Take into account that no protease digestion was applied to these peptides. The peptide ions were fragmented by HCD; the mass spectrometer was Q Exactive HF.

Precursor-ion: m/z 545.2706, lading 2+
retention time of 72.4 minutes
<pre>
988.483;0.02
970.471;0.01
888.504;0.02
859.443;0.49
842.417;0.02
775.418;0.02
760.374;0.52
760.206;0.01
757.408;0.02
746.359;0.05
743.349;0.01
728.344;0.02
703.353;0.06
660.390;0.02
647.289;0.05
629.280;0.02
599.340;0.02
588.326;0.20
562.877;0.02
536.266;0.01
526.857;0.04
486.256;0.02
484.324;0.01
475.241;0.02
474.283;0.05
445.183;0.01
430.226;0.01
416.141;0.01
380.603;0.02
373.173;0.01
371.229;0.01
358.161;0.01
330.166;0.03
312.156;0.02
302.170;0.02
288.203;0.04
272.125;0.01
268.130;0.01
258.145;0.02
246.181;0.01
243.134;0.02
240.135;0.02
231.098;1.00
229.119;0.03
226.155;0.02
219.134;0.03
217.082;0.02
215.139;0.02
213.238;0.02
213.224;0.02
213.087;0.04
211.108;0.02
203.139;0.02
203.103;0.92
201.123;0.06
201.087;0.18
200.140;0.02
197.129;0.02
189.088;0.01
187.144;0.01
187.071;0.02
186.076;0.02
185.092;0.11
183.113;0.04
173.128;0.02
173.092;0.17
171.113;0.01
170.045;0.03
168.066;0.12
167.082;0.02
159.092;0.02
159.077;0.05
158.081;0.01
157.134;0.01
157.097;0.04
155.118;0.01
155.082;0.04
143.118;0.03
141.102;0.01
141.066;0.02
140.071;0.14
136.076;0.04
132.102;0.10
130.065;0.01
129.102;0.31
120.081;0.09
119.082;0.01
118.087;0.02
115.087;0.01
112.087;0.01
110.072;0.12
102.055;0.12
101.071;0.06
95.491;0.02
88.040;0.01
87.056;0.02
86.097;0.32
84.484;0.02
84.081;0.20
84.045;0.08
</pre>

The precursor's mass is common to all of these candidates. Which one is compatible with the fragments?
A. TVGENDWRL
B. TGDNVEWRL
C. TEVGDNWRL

Answer: C
Matched ions (b and y): 7 for A, 6 for B and 11 for C.

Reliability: 0.99
Peak labels: 84.045 (immonium E-H2O); 86.097 (immonium L/I); 87.056 (immonium N); 88.040 (immonium D); 102.055 (immonium E); 112.087 (immonium R-NH3); 129.102 (internal-VG-CO); 132.102 (y1); 157.097 (internal-VG); 159.092 (immonium W); 201.123 (internal-EV-CO); 203.103 (a2); 211.108 (internal-EV-H2O); 213.087 (b2-H2O); 229.119 (internal-EV); 231.098 (b2); 272.125 (internal-VGD); 288.203 (y2); 302.170 (a3); 312.156 (b3-H2O); 330.166 (b3); 430.226 (y7++); 474.283 (y3); 536.266 (precursor-H2O++); 588.326 (y4); 703.353 (y5); 743.349 (y6-NH3); 760.374 (y6); 842.417 (y7-NH3); 859.443 (y7); 970.471 (y8-H2O); 988.483 (y8)